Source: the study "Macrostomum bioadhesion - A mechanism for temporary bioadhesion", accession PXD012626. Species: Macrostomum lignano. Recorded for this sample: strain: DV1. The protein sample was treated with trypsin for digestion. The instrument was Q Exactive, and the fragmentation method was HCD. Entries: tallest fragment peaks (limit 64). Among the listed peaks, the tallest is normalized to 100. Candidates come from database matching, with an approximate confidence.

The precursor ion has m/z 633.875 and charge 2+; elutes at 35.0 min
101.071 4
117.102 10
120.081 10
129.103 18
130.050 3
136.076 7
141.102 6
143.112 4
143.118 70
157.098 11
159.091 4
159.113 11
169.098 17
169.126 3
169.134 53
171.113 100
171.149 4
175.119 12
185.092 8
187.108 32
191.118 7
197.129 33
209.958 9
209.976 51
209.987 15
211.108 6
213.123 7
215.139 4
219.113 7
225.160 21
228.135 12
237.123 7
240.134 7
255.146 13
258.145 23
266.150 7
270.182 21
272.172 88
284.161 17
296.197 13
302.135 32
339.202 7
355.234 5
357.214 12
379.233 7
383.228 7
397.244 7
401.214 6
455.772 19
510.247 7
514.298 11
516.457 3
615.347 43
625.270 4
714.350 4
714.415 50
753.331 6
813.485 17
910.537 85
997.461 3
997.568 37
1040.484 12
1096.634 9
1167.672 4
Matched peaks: y1 = 175.119, y2 = 272.172, y3 = 401.214, y4 = 514.298, y5 = 615.347, y6 = 714.415, y7 = 813.485, y8 = 910.537, y8(2+) = 455.772, y9 = 997.568, y10 = 1096.634, y11 = 1167.672, b2 = 171.113, b3 = 270.182, b4 = 357.214, y2-NH3 = 255.146, b4-H2O = 339.202, a2 = 143.118, int(SP-CO) = 157.098, int(VS-CO) = 159.113, int(VS-H2O) = 169.098, int(PV-CO) = 169.134, int(SP) = 185.092, int(VS) = 187.108, int(PV) = 197.129, int(TI) = 215.139, int(AVS-H2O) = 240.134, int(AVS) = 258.145, int(VSP-H2O) = 266.150, int(VSP) = 284.161, int(PVV) = 296.197, int(VSPV) = 383.228, int(PVVT) = 397.244
Possible sequences:
#1 VAVSPVVTIEPR 99%
Modified residues: none | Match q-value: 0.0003 | Stretches of unproven order: none